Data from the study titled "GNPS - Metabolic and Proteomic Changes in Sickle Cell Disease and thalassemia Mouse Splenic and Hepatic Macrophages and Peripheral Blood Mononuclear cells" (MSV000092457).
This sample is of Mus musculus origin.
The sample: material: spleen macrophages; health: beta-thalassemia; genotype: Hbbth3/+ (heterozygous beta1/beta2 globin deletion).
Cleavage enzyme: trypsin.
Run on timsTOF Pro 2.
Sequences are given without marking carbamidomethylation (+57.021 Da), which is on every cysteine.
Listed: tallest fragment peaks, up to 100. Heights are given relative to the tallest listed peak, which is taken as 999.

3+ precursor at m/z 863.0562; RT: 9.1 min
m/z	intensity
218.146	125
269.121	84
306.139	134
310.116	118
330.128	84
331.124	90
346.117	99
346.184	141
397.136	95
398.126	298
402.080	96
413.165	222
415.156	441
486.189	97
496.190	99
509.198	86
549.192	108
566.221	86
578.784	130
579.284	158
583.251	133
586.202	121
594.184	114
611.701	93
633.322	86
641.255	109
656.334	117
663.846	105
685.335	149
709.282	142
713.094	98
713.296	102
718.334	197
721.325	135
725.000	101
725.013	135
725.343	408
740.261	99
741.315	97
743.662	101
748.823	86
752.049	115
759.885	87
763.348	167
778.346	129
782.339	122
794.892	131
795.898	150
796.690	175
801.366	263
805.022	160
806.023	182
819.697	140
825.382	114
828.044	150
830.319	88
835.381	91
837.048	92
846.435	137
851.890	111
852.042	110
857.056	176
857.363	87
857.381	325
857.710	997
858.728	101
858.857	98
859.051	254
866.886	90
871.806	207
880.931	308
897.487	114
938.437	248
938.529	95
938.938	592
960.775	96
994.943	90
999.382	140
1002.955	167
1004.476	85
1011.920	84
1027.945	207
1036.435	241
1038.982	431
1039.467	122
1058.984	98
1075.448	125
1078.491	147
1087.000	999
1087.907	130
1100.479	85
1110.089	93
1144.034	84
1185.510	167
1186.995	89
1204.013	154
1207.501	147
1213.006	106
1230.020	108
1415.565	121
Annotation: y2+ = 218.146, b4-NH3+ = 398.126, int(PAEN(+0.98)) = 413.165, b4+ = 415.156, b6-NH3+ = 566.221, y12-NH3++ = 578.784, y12-NH3++ isotope = 579.284, b6+ = 583.251, y8+ = 718.334, y16++ = 794.892, y9+ = 846.435, p-H2O+++ = 857.056, p-NH3+++ = 857.381, y18++ = 880.931, y19++ = 938.437, b10+ = 999.382, y20++ = 1002.955, y22-NH3++ = 1078.491, y22++ = 1087.000, y23++ = 1144.034, b24++ = 1185.510
Peptide: DANNPAEN(+0.98)GDAKTDQAQKAEGAGDAK
Assignment confidence: 85%
Other possibilities: none
PTMs: deamidation on N8
Elemental formula: C102H163N33O46
Monoisotopic mass: 2586.1430 Da
Precursor error: +1.5 ppm
Intensity explained: 30%
Protein: Non-histone chromosomal protein HMG-17 (Hmgn2, P09602)
Position in protein: 65-90
Species: Mus musculus
Neutral mass: 2586.147 Da